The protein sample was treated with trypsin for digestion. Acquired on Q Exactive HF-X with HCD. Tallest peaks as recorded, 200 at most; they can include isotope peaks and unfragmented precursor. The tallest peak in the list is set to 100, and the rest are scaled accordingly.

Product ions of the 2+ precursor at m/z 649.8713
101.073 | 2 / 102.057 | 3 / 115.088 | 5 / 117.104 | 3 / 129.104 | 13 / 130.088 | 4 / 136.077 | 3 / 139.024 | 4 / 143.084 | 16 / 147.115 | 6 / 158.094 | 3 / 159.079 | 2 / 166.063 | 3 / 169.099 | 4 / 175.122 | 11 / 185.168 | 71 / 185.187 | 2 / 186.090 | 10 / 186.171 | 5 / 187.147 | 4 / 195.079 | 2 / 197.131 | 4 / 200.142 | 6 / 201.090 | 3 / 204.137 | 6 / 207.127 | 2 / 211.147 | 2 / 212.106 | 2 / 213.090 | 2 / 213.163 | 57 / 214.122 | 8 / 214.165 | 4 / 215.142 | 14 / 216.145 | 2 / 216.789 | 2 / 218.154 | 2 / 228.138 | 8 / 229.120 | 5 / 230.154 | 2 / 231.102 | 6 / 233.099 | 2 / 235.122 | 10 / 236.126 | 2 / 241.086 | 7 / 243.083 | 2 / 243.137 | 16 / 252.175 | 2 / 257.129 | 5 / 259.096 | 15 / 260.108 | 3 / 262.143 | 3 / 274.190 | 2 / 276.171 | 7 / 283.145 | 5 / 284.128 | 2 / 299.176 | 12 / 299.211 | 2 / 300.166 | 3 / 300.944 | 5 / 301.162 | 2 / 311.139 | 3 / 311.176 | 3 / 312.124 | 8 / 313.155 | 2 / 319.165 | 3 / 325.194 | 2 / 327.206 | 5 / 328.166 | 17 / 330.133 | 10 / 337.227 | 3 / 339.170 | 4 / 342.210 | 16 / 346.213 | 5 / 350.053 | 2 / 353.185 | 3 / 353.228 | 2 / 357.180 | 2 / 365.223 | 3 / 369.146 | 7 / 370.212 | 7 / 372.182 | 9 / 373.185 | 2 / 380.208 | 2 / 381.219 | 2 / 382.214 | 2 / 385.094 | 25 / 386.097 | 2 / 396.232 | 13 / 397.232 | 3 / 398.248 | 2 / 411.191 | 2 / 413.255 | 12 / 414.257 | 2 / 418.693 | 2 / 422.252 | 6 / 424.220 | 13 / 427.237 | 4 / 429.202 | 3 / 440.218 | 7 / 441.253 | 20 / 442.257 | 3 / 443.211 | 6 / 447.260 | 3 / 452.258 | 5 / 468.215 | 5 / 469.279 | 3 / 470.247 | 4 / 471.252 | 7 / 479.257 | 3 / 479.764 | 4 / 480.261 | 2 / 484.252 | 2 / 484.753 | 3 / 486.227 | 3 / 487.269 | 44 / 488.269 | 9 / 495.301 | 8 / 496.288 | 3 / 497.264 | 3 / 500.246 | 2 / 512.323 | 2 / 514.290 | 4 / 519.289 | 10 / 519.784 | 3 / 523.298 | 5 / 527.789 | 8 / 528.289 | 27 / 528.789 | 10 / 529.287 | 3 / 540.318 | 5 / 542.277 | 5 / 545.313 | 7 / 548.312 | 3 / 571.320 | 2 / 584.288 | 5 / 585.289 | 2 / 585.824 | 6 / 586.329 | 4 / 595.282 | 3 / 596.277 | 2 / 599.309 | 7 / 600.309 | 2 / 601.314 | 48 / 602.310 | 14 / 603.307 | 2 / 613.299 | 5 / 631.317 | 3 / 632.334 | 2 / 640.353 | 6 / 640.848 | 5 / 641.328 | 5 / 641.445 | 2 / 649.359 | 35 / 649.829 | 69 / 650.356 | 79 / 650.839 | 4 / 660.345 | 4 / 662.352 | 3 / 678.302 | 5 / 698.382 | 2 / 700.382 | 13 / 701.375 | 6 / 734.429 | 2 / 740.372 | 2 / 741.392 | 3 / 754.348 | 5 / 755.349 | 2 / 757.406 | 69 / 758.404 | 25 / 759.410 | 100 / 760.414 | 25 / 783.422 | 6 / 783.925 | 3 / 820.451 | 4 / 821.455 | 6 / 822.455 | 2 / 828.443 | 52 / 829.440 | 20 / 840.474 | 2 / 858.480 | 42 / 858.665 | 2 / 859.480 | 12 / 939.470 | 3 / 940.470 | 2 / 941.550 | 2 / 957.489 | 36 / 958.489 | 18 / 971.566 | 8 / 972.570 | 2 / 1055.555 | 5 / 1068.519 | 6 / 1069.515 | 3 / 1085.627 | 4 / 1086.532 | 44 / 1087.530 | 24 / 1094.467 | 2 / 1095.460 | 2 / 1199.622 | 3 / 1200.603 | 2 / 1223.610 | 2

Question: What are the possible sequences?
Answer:
* AAANIVPNTTGAAK: 0.90

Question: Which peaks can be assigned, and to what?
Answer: y8 759.410, y9 858.480, y8 13C 760.414, b5 441.253, b4 328.166, b2 143.084, b5-NH3 424.220, y1-H2O 129.104, y9 13C 859.480, ANI internal 299.176, a5 413.255, y10 971.566, b3 214.122, AANI internal 370.212, y1 147.115, y2-H2O 200.142, AAN internal 257.129, b6 540.318, a2 115.088, y4 346.213, b6-NH3 523.298, NIV internal 327.206, y1-NH3 130.088, b4-NH3 311.139, y6 548.312, y8-H2O 741.392, y5 447.260, VPN internal 311.176, b5 13C 442.257, y7 662.352, y10 13C 972.570, y9-H2O 840.474, y8++ 380.208, a5 13C 414.257, a6 512.323, ANIV internal 398.248, PNT internal 313.155, y2 218.154